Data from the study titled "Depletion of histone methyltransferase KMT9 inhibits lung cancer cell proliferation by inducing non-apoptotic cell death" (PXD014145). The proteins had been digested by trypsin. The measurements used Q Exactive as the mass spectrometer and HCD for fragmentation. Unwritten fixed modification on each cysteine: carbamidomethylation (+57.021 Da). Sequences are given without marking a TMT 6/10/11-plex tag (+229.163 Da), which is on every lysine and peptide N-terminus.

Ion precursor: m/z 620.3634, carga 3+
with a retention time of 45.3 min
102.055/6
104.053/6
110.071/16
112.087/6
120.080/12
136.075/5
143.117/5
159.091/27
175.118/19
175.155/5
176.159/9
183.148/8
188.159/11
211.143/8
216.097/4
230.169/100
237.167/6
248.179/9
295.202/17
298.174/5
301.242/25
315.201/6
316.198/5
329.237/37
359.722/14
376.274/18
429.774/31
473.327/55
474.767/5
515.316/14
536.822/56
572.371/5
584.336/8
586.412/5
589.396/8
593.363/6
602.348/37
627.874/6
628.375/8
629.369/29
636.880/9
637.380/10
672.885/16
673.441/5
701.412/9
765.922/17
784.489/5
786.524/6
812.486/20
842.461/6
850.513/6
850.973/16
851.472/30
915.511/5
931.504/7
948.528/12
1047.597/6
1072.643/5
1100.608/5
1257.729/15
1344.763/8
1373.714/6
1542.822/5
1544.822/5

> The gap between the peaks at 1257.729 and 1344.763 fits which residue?
Delta = 87.034; match: serine (S) (residue mass 87.032).

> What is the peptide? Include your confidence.
VWSPLVTEEGKR
Confidence: very strong

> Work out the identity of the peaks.
- 102.055: imm. E
- 112.087: imm. R-NH3
- 159.091: imm. W
- 175.118: y1
- 230.169: whole tag
- 295.202: y3 2+
- 298.174: int(SPL)
- 301.242: a1
- 329.237: b1
- 359.722: y4 2+
- 474.767: y6 2+
- 515.316: b2
- 572.371: y3-NH3
- 584.336: b3-H2O
- 589.396: y3
- 602.348: b3
- 629.369: y9 2+
- 672.885: y10 2+
- 701.412: y4-NH3
- 765.922: y11 2+
- 784.489: a5
- 812.486: b5
- 931.504: y6-NH3
- 948.528: y6
- 1047.597: y7
- 1257.729: y9
- 1344.763: y10
Likely co-fragmented peptide: VKGDVDISLPK/3 at m/z 620.06, with y1 376.274, y2 473.327, y3 586.412, y4 673.441, y5 786.524, b6 1072.643